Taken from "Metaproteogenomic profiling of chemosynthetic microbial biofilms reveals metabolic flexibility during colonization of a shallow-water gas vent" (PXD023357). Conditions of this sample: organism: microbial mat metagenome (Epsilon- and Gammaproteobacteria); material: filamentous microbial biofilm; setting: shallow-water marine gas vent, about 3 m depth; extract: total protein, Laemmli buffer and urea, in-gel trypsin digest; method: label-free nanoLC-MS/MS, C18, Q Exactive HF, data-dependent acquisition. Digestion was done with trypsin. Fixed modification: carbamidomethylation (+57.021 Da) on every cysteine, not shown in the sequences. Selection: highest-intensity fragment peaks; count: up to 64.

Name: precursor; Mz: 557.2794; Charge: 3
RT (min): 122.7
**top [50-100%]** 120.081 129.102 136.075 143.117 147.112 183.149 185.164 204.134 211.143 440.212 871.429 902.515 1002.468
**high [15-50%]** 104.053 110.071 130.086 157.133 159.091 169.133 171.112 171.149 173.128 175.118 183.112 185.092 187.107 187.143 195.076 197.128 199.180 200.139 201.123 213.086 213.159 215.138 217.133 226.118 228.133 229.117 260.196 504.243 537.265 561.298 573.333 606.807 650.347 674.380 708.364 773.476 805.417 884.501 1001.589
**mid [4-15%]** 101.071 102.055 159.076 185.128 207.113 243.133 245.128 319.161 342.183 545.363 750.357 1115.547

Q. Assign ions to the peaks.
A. {"147.112": "y1", "204.134": "y2", "319.161": "y3", "561.298": "y5", "708.364": "y6", "871.429": "y7", "1002.468": "y8", "1115.547": "y9", "606.807": "y10²⁺", "129.102": "y1-H2O", "130.086": "y1-NH3", "187.107": "y2-NH3", "213.086": "b2-NH3", "440.212": "b4-H2O", "537.265": "b5-H2O", "650.347": "b6-H2O", "101.071": "a1", "342.183": "internal PIM", "104.053": "immonium M", "120.081": "immonium F", "136.075": "immonium Y"}

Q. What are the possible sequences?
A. QTDLPIMYFNKDGK, almost certain